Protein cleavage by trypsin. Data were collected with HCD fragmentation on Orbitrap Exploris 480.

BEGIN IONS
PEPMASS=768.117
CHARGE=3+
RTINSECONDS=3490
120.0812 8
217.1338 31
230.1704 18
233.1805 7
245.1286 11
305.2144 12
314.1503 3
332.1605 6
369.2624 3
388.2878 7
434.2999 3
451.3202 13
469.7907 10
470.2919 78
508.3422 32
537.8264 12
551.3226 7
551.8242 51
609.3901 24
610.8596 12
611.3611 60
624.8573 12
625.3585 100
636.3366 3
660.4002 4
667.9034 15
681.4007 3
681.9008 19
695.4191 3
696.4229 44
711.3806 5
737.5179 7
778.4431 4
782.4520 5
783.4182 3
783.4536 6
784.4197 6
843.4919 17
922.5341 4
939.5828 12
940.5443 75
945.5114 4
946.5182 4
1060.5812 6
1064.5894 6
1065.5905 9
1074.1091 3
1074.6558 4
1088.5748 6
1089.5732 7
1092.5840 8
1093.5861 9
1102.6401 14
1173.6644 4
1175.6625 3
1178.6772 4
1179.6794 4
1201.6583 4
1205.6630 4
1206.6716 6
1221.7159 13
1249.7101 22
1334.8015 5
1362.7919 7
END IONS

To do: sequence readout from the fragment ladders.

Neutral mass 2301.329 Da (precursor m/z 768.117, 3+).

y series read C-terminus first; origin at water plus a proton (19.018):
y1 451.3202: +432.3024 = K(+304.21)
y2 508.3422: +57.0220 = G
y3 609.3901: +101.0479 = T
y4 696.4229: +87.0328 = S
y5 843.4919: +147.0690 = F
y6 940.5443: +97.0524 = P
End of the y ladder to MH+: 1361.79 = an open gap

Take a proton (1.007) as the start and read the b series from the N-terminus:
b1 737.5179: +736.5106 = K(+304.21) with the terminal +304.21
b3 939.5828: +202.0649 = maybe A + M, or C + V, or D + S; order not shown
b4 1102.6401: +163.0573 = Y
b5 1249.7101: +147.0700 = F
b6 1362.7919: +113.0818 = L/I

Sequence with mass gaps: [TMTpro]-K[TMTpro](202.0649 Da)YFLPFSTGK[TMTpro]. Leu and Ile weigh the same, so both are written L.

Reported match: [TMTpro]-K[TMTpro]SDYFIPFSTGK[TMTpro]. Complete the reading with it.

SD accounts for the 202.0649 gap (calc. 202.059).
The whole peptide comes to 2301.319 Da, against 2301.329 measured.

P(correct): 0.99
Marked peaks:
  120.0812 imm(F)
  217.1338 int(PF-CO)
  245.1286 int(PF)
  305.2144 tag ion
  314.1503 int(PFS-H2O)
  332.1605 int(PFS)
  369.2624 b1 2+
  451.3202 y1
  470.2919 b3 2+
  508.3422 y2
  551.8242 b4 2+
  609.3901 y3
  625.3585 b5 2+
  681.9008 b6 2+
  696.4229 y4
  737.5179 b1
  783.4182 y11 2+
  843.4919 y5
  939.5828 b3
  940.5443 y6
  1102.6401 b4
  1221.7159 a5
  1249.7101 b5
  1334.8015 a6
  1362.7919 b6